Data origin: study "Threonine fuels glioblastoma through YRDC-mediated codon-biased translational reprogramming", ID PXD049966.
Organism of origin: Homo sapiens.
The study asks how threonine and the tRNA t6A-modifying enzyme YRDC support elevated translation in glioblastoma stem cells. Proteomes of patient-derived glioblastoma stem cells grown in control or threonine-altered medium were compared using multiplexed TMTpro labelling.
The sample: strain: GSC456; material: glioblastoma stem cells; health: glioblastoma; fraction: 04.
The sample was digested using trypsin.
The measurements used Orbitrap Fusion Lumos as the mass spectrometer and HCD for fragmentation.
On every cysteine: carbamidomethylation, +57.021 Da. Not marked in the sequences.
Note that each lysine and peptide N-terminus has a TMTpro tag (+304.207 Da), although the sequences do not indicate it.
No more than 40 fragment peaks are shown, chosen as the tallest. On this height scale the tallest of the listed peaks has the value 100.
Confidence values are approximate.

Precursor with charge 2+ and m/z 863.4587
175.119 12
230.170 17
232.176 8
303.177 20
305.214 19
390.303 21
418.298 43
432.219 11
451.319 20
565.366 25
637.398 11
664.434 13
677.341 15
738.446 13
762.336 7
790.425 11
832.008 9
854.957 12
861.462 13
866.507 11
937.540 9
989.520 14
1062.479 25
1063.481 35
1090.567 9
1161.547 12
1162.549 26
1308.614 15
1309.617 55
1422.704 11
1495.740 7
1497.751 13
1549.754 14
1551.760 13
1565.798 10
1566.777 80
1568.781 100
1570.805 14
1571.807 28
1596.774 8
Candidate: LFVGSGVSGGEEGAR (prob. 99%)
PTMs: only the fixed ones
Elemental formula: C68[13C]7H121N19[15N]2O25
Monoisotopic mass: 1724.9018 Da
Mass error: +0.6 ppm
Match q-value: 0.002
Species: Homo sapiens
Observed mass: 1724.903 Da
Peptide ends: one end was not made by the enzyme
Peaks accounted for:
m/z 175.12: y1+
m/z 303.18: y3+
m/z 432.22: y4+
m/z 762.34: y8+
m/z 1062.48: y12+
m/z 1161.55: y13+
m/z 1308.61: y14+
m/z 418.30: b1+
m/z 565.37: b2+
m/z 664.43: b3+
m/z 390.30: a1+
m/z 305.21: tag ion